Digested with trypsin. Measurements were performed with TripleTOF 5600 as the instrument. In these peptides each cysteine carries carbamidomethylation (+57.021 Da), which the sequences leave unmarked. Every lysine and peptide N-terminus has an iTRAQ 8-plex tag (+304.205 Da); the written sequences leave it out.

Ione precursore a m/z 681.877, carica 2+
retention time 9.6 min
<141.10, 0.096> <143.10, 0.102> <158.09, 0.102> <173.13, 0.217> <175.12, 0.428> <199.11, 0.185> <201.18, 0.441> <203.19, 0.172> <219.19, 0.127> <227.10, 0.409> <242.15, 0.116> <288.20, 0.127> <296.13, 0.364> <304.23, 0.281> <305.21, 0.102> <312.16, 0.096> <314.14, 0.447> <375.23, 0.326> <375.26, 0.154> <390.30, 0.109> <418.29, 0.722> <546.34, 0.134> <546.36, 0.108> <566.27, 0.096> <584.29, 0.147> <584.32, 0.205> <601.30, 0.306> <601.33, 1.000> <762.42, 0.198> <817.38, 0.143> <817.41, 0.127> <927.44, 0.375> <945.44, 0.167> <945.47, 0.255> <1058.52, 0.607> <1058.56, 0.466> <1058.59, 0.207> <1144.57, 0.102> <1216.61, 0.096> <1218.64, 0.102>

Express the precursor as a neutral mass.
Using (m/z − 1.00728) × 2, the mass is 1361.739 Da.

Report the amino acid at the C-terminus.
Arginine (R)

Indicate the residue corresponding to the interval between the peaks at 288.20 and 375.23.
Subtraction gives 87.03, which matches the residue mass of serine (S) (87.03).

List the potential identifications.
LQSEPESIR
Match probability: 0.99

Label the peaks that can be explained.
y1-NH3 158.09
y1 175.12
y2 288.20
internal SEP-H2O 296.13
cleaved tag 305.21
internal SEP 314.14
y3 375.23
a1 390.30
b1 418.29
b2 546.36
y5 601.33
b4 762.42
y7 817.41
y8-H2O 927.44
y8 945.47
b7-NH3 1058.52